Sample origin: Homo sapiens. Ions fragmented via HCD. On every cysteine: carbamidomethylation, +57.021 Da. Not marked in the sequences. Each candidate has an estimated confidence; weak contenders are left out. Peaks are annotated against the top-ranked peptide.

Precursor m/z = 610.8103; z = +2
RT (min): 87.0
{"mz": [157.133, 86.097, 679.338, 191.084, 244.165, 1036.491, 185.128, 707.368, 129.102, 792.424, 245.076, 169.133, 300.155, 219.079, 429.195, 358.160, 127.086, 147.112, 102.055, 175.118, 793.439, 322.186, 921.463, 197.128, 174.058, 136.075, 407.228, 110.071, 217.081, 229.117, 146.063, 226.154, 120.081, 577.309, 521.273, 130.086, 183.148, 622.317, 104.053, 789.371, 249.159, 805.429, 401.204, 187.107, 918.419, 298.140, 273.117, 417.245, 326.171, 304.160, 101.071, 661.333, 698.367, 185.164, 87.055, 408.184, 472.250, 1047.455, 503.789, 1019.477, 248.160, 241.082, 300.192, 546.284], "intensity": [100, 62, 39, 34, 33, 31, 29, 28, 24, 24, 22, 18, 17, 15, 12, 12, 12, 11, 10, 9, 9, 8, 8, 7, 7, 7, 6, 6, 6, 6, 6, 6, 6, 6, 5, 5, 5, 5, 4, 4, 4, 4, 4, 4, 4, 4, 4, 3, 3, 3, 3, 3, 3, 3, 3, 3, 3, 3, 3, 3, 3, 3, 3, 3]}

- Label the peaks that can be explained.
  147.112 [y1 +K]; 244.165 [y2 +P]; 407.228 [y3 +Y]; 521.273 [y4 +N]; 622.317 [y5 +T]; 679.338 [y6 +G]; 792.424 [y7 +L]; 921.463 [y8 +E]; 1036.491 [y9 +D]; 185.128 [b2 +AI]; 300.155 [b3 +D]; 429.195 [b4 +E]; 129.102 [y1-H2O]; 130.086 [y1-NH3]; 226.154 [y2-H2O]; 661.333 [y6-H2O]; 157.133 [a2]; 401.204 [a4]; 217.081 [int(DE-CO)]; 229.117 [int(ID)]; 245.076 [int(DE)]; 273.117 [int(GTN)]; 358.160 [int(IDE)]; 86.097 [imm. L/I]; 87.055 [imm. N]; 102.055 [imm. E]; 136.075 [imm. Y]

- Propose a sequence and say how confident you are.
  AIDELGTNYPK
Match probability: 99%
Competing matches: none close

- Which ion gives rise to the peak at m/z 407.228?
  The ion y3 gives the peak at m/z 407.228; it corresponds to the last 3 residues (YPK), charge 1+.

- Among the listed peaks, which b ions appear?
  b2, b3 and b4.

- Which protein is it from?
  SAP30-binding protein (SAP30BP, Q9UHR5), residues 173 to 183.